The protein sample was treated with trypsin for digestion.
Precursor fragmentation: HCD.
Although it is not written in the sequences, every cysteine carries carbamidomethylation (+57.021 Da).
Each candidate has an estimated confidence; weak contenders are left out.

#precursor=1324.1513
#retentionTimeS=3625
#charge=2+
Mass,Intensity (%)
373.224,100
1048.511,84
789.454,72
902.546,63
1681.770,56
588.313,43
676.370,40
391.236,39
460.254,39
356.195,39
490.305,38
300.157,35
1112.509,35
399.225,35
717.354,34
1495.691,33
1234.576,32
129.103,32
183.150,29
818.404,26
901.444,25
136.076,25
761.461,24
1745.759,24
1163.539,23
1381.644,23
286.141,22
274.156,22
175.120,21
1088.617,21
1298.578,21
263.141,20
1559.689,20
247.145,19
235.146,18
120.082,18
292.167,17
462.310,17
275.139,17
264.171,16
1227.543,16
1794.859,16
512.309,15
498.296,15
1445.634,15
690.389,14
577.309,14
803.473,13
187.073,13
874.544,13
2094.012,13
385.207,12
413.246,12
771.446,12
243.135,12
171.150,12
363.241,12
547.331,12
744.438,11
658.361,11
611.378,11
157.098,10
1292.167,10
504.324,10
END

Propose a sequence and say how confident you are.
1. KYVVGELIWNFADFM(ox)TEQSPTR - secure

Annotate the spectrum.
[(175.120, "y1"), (373.224, "y3"), (460.254, "y4"), (588.313, "y5"), (717.354, "y6"), (818.404, "y7"), (1112.509, "y9"), (1227.543, "y10"), (1298.578, "y11"), (1445.634, "y12"), (1559.689, "y13"), (1745.759, "y14"), (292.167, "b2"), (391.236, "b3"), (490.305, "b4"), (547.331, "b5"), (676.370, "b6"), (789.454, "b7"), (902.546, "b8"), (1088.617, "b9"), (356.195, "y3-NH3"), (901.444, "y8-CH4SO"), (1048.511, "y9-CH4SO"), (1163.539, "y10-CH4SO"), (1234.576, "y11-CH4SO"), (1381.644, "y12-CH4SO"), (1495.691, "y13-CH4SO"), (1681.770, "y14-CH4SO"), (1794.859, "y15-CH4SO"), (2094.012, "y18-CH4SO"), (274.156, "b2-H2O"), (275.139, "b2-NH3"), (658.361, "b6-H2O"), (771.446, "b7-H2O"), (264.171, "a2"), (363.241, "a3"), (462.310, "a4"), (761.461, "a7"), (874.544, "a8"), (129.103, "int VG-CO"), (157.098, "int VG"), (187.073, "int GE"), (235.146, "int YV-CO"), (243.135, "int EL"), (263.141, "int YV"), (286.141, "int VGE"), (300.157, "int GEL"), (385.207, "int VVGE"), (399.225, "int VGEL"), (120.082, "F immonium"), (136.076, "Y immonium")]

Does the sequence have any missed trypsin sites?
1 (after K1).

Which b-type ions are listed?
b2, b3, b4, b5, b6, b7, b8 and b9.

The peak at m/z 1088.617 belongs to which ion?
The identity of the m/z 1088.617 peak is b9: the first 9 residues (KYVVGELIW), charge 1+.